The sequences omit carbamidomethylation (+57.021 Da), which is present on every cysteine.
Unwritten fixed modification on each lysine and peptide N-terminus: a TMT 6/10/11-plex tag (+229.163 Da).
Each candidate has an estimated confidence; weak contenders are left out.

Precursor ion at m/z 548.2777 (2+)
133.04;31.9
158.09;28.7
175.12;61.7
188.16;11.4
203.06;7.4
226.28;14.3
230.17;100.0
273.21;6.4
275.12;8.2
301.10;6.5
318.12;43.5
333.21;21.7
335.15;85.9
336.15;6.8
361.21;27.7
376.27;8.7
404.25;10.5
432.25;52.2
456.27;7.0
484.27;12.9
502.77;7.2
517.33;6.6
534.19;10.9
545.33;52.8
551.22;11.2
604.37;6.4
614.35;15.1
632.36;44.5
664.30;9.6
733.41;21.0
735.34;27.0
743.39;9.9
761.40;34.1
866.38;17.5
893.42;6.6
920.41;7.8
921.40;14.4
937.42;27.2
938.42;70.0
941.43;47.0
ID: MALSECR 0.99
Modified residues: only the fixed ones
Chemical formula: C41[13C]4H79N12[15N]O14S2
Theoretical neutral mass: 1094.5415 Da
Precursor mass error: -0.6 ppm
Explained intensity: 71%
From protein: Regulatory-associated protein of mTOR (RPTOR, Q8N122)
Location: 1197-1203
Organism: Homo sapiens
Observed mass: 1094.541 Da
Residues the ladder does not order: none
Annotated peaks:
- immonium C(cam), 133.04
- y1-NH3, 158.09
- y1, 175.12
- tag ion, 230.17
- y2-NH3, 318.12
- a1, 333.21
- y2, 335.15
- b1, 361.21
- a2, 404.25
- b2, 432.25
- a3, 517.33
- y4-NH3, 534.19
- b3, 545.33
- y4, 551.22
- a4, 604.37
- b4-H2O, 614.35
- b4, 632.36
- y5, 664.30
- a5, 733.41
- y6, 735.34
- b5-H2O, 743.39
- b5, 761.40

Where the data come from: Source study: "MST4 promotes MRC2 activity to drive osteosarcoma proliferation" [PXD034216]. The sample material stems from Homo sapiens. Sample details: strain: SaOS-2; material: osteosarcoma cells; tmt mix: MST4 overexpression and empty vector control, three replicates each. Proteolysis: trypsin. Spectra were recorded on Orbitrap Fusion using HCD fragmentation.